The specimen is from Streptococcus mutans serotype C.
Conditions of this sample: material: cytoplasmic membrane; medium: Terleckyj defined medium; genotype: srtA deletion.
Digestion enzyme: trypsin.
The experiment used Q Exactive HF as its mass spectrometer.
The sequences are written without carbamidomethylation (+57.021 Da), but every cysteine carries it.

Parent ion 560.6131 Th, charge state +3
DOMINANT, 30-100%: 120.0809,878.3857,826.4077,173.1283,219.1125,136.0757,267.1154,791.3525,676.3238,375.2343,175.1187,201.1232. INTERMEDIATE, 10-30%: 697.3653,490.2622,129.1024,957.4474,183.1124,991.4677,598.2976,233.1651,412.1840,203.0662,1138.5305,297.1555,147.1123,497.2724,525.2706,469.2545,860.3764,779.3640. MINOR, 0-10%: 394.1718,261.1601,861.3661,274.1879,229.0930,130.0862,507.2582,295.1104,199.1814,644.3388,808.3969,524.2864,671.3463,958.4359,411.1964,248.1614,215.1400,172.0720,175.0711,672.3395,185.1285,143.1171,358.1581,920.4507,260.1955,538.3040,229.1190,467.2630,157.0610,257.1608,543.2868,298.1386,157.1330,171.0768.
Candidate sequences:
1. SLGNGIFLSDDADTVR, probability 0.99
Modifications: none; Elemental formula: C71H114N20O27; Monoisotopic mass: 1678.8162 Da; Bonds covered: 10 of 15; From protein: Tryptophan--tRNA ligase (trpS, Q8DRR1); Location: 206-221; Species: Streptococcus mutans; Measured neutral mass: 1678.817 Da; Stretches of unproven order: S1-L2, G3-I6, D11-A12
Peak labels:
y1 175.1187
y2 274.1879
y3 375.2343
y4 490.2622
y6 676.3238
y7 791.3525
y8 878.3857
y9 991.4677
y10 1138.5305
b2 201.1232
y2-NH3 257.1608
y5-H2O 543.2868
y8-H2O 860.3764
b2-H2O 183.1124
b5-H2O 411.1964
b5-NH3 412.1840
b6-H2O 524.2864
b6-NH3 525.2706
b7-H2O 671.3463
b7-NH3 672.3395
a2 173.1283
GN internal 172.0720
SD-CO internal 175.0711
SD internal 203.0662
GNG internal 229.0930
IF-CO internal 233.1651
IF internal 261.1601
imm. F 120.0809